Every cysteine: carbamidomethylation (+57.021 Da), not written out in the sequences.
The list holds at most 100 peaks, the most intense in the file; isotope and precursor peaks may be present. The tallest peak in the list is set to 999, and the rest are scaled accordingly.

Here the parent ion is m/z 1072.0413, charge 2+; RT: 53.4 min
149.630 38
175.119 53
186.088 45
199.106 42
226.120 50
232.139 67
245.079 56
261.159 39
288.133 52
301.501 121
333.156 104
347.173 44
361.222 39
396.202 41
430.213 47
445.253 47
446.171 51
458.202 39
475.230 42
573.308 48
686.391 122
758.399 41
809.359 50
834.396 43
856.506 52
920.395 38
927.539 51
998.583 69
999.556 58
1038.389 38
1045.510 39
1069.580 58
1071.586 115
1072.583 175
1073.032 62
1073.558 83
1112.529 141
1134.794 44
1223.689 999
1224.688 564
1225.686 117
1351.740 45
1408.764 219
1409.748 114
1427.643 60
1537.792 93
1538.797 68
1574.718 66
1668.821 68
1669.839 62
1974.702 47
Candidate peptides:
1. AAFGQMEGQPGAAAAVLQNVGR - 99%
Modified residues: none; Precursor error: +1.9 ppm; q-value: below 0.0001; Protein: DUF4191 domain-containing protein (OGH68_09685, A0ABY6I4H3); Organism: Streptomyces peucetius; Neutral mass: 2142.068 Da
Identified fragments: y1 (175.119), internal-GQ (186.088), internal-QP (226.120), y2 (232.139), internal-FGQ (333.156), b4 (347.173), y4 (445.253), internal-GQME (446.171), b5-NH3 (458.202), b5 (475.230), y5 (573.308), y6 (686.391), y8 (856.506), b9 (920.395), y9 (927.539), y10 (998.583), y13 (1223.689), y13 M+1 (1224.688), y13 M+2 (1225.686), y14 (1351.740), y15 (1408.764), y16 (1537.792), y16 M+1 (1538.797), y17 (1668.821)

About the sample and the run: Source organism: Streptomyces peucetius subsp. caesius. Protein digestion was performed with trypsin. Acquired on Q Exactive HF with HCD.